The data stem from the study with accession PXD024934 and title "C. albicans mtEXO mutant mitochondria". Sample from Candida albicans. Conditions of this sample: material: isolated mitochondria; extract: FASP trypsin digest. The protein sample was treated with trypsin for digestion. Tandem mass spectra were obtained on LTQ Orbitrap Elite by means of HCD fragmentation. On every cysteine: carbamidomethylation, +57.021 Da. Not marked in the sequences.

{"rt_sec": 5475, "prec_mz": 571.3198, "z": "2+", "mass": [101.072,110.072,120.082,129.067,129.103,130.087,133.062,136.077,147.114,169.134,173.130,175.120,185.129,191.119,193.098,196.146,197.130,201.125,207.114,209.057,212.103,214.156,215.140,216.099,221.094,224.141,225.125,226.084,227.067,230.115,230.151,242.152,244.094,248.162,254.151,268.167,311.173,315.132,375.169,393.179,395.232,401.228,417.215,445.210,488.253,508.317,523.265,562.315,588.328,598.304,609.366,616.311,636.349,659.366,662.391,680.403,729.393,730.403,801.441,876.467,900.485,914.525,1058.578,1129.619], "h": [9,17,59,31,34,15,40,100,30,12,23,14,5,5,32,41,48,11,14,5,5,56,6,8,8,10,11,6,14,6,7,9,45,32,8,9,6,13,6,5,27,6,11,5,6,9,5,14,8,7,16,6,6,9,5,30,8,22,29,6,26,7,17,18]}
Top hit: QIGYATLFTK
Confidence in the match: high, 99%
Alternatives: none close
Chemical formula: C54H84N12O15
Error: +6.2 ppm
Explained intensity: 56%
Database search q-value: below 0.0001
Source protein: High-affinity glucose transporter 1 (HGT1, A0A1D8PCL1)
Position in protein: 264-273
Order taken from the database: Q1-I2, G3-Y4
Peak assignments:
Y immonium	136.077
F immonium	120.082
a2	214.156
int. TL-18	197.130
y1-18	129.103
int. GY-28	193.098
y2	248.162
y6	680.403
y1	147.114
y3	395.232
y8	900.485
y5	609.366
y1-17	130.087
p-18^2	562.315
b2-17	225.125
b2-18	224.141
a1	101.072
y4	508.317
b2	242.152
int. GY	221.094
b7-18	729.393
y2-18	230.151
b8-18	876.467
b6-18	616.311
int. TL	215.140
int. GYAT	393.179
b4-17	445.210
y6-18	662.391
Probably mixed in: DQAASIAGSIAAAHYIR/3 at m/z 572.30, with y1 175.120, b2 244.094, b3 315.132, y4 588.328, y5 659.366, y6 730.403, y7 801.441, y8 914.525, y10 1058.578, y11 1129.619